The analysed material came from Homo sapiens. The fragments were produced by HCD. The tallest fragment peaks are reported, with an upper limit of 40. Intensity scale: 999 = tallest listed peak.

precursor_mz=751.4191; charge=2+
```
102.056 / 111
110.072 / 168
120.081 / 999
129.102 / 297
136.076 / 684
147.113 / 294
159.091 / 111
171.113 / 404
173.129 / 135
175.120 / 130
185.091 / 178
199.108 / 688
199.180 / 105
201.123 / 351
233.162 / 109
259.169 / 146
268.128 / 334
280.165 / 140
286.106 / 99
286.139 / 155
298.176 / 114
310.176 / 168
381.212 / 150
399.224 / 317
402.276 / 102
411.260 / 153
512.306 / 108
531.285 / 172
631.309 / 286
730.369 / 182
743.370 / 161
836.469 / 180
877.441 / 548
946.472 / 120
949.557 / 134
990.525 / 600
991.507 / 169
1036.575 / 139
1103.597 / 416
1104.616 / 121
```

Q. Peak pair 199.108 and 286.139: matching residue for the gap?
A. Gap: 87.031 | Match: serine (S) | Residue mass: 87.032

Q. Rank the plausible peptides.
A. TPSLLLFVSSFYK (very strong, 99%)

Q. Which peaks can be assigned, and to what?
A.
ion	m/z
y1	147.113
y2	310.176
y5	631.309
y6	730.369
y7	877.441
y8	990.525
y9	1103.597
b2	199.108
b3	286.139
b4	399.224
b5	512.306
y1-H2O	129.102
b3-H2O	268.128
b4-H2O	381.212
a2	171.113
internal SL-CO	173.129
internal PS	185.091
internal SL	201.123
internal PSL-H2O	280.165
internal PSL	298.176
internal PSLL	411.260
imm F	120.081
imm Y	136.076

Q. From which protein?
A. Contactin-associated protein-like 4 (CNTNAP4, Q9C0A0), residues 1051 to 1063.